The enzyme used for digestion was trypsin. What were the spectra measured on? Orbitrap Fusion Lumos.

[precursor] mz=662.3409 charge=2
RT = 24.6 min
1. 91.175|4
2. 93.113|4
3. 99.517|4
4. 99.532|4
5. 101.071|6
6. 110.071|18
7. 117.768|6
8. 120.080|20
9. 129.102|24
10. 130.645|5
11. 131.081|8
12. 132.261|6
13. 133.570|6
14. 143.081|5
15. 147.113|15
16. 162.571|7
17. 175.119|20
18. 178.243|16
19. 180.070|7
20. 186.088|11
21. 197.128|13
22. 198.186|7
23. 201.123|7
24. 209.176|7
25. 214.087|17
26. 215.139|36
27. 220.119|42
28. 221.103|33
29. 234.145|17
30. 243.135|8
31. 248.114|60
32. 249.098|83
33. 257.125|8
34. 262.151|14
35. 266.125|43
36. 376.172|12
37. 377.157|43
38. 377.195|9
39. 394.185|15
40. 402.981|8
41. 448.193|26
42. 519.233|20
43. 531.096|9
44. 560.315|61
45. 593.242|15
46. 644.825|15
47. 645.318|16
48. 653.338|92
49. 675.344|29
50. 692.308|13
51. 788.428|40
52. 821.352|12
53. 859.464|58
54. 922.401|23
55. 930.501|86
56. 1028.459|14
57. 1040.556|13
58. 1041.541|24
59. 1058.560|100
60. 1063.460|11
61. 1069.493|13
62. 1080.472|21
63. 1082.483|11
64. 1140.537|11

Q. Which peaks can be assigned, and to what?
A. 175.119 -> y1 +R, 262.151 -> y2 +S, 560.315 -> y5 +ALN, 675.344 -> y6 +D, 788.428 -> y7 +L, 859.464 -> y8 +A, 930.501 -> y9 +A, 1058.560 -> y10 +Q, 266.125 -> b2 +QH, 394.185 -> b3 +Q, 1040.556 -> y10-H2O, 1041.541 -> y10-NH3, 248.114 -> b2-H2O, 249.098 -> b2-NH3, 376.172 -> b3-H2O, 377.157 -> b3-NH3, 448.193 -> b4-NH3, 519.233 -> b5-NH3, 101.071 -> a1, 653.338 -> p-H2O++, 143.081 -> int AA, 110.071 -> H immonium

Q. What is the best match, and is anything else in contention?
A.
1) QHQAALDALNSR (0.99)

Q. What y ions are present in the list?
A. y1, y2, y5, y6, y7, y8, y9 and y10.

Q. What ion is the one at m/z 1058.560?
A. The annotation at m/z 1058.560 is y10, which stands for the last 10 residues (QAALDALNSR), charge 1+.

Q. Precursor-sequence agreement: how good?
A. That is an error of -1.4 ppm, since the calculated m/z is 662.3418.